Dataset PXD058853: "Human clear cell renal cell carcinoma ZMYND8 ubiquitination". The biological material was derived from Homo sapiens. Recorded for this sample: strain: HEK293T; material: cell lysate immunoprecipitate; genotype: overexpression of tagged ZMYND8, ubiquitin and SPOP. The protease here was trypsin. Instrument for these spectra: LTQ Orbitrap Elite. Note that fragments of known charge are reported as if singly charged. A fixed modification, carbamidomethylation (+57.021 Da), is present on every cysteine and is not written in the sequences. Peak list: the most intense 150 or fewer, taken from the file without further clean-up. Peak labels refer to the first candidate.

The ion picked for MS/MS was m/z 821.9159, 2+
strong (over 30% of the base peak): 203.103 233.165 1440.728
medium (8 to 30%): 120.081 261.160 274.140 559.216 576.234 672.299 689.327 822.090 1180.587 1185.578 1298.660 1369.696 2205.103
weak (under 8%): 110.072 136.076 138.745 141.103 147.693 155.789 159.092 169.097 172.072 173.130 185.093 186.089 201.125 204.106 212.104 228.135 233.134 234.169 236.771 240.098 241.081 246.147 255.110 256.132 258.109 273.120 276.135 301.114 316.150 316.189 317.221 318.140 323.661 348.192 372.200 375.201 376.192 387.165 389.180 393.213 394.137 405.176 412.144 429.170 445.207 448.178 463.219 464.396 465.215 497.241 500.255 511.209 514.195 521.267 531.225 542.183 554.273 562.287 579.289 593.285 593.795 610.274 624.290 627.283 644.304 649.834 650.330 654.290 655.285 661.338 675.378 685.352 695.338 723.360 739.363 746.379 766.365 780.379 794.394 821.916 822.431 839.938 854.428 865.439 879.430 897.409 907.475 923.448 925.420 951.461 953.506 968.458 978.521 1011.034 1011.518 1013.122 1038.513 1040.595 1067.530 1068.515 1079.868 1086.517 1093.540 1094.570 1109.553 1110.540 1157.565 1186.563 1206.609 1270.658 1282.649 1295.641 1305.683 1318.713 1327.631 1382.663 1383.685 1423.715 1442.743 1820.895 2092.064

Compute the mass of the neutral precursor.
1641.817 Da, i.e. (m/z − 1.00728) × 2.

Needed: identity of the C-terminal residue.
Serine (S).

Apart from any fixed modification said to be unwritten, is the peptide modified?
No, there is none to report.

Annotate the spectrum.
110.072 imm. H, 120.081 imm. F, 141.103 int(AP-CO), 169.097 int(AP), 173.130 int(LS-CO), 185.093 y2-H2O, 201.125 int(LS), 203.103 y2, 204.106 y2 isotope, 233.165 a2, 234.169 a2 isotope, 256.132 y3-H2O, 261.160 b2, 274.140 y3, 316.150 int(LSD), 348.192 b3, 445.207 b4-H2O, 463.219 b4, 511.209 int(VNCH), 593.285 b10++, 649.834 b11++, 650.330 b11++ isotope, 675.378 b6, 685.352 b12++, 821.916 p++, 854.428 y8, 968.458 y9, 1067.530 y10, 1086.517 b9, 1185.578 b10, 1270.658 a11, 1295.641 y12, 1298.660 b11, 1369.696 b12, 1382.663 y13, 1423.715 b13-NH3, 1440.728 b13

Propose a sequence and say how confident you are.
FLSDLVNCHVIAAPS, probability 99%

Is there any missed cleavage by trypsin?
No site was missed.

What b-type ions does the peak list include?
b2, b3, b4, b6, b9, b10, b11, b12 and b13.

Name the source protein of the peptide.
Nuclear cap-binding protein subunit 1 (NCBP1, Q09161), residues 130 to 144.

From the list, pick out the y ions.
y2, y3, y8, y9, y10, y12 and y13.